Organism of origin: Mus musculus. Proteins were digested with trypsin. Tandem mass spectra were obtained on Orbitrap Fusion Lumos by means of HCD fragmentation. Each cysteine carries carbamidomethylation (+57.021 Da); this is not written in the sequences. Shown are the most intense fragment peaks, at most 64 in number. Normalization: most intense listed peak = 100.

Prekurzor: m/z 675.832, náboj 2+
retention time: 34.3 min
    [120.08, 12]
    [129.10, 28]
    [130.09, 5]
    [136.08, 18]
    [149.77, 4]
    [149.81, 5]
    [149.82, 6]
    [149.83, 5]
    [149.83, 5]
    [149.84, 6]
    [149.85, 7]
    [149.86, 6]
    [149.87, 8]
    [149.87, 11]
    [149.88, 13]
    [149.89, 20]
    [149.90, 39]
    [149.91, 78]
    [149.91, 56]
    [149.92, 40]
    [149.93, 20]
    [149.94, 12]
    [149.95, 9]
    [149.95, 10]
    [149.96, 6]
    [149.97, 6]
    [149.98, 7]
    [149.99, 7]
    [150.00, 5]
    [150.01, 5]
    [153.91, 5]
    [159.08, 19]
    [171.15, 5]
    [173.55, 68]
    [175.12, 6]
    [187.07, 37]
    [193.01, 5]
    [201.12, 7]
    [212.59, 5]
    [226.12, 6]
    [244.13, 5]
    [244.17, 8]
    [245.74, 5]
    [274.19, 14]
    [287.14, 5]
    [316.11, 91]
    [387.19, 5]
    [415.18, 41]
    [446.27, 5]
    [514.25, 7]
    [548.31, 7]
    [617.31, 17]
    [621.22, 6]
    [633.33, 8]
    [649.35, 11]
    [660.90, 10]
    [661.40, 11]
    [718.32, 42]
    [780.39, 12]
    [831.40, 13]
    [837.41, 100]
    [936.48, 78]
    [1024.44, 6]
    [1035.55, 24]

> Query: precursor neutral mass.
A neutral mass of 1349.649 Da follows from (m/z − 1.00728) × 2.

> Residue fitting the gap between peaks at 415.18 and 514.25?
The peaks are 99.07 apart, matching valine (V) with residue mass 99.07.

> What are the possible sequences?
#1 DAEVVGMTTTGAAK (99%)

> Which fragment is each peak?
y1-18 129.10; y1-17 130.09; a2 159.08; b2 187.07; y2-17 201.12; b3 316.11; a4 387.19; b4 415.18; b5 514.25; y6 548.31; y7 649.35; y8 780.39; y9 837.41; y10 936.48; y11 1035.55